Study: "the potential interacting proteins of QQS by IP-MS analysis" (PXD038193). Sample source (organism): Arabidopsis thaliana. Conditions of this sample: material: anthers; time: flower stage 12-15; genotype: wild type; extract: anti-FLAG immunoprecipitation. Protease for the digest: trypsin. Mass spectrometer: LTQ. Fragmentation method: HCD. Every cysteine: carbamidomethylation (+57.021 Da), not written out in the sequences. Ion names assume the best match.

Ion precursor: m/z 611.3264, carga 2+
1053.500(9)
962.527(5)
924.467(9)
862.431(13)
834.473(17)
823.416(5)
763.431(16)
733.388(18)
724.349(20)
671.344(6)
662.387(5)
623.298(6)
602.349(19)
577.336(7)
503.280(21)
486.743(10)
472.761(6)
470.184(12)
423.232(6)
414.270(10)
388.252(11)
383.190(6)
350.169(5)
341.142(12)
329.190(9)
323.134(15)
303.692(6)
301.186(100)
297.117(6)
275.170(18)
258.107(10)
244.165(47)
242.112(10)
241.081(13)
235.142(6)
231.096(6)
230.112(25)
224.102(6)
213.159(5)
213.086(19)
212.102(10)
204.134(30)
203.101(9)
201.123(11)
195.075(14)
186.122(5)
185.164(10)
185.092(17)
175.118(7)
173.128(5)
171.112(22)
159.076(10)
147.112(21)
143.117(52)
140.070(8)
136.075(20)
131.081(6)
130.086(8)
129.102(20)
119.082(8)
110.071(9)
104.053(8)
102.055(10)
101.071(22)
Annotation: 147.11 = y1 +K | 204.13 = y2 +G | 301.19 = y3 +P | 414.27 = y4 +L | 577.34 = y5 +Y | 763.43 = y7 +SV | 834.47 = y8 +A | 962.53 = y9 +Q | 159.08 = b2 +GT | 129.10 = y1-H2O | 130.09 = y1-NH3 | 186.12 = y2-H2O | 472.76 = y9-H2O++ | 242.11 = b3-H2O | 131.08 = a2 | 350.17 = SVY internal | 101.07 = imm(Q) | 136.08 = imm(Y)
Proposed peptides:
1) GTTQASVYLPGK [firm]
Modified residues: none; Molecular formula: C54H88N14O18; Error: -1.5 ppm; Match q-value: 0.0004; Precursor neutral mass: 1220.638 Da; Stretches of unproven order: G1-T2, S6-V7
Probable co-eluting peptide: ETQEMVDLAGK [z=2] - 231.10 = b2 | 275.17 = y3 | 388.25 = y4 | 503.28 = y5 | 602.35 = y6 | 733.39 = y7 | 862.43 = y8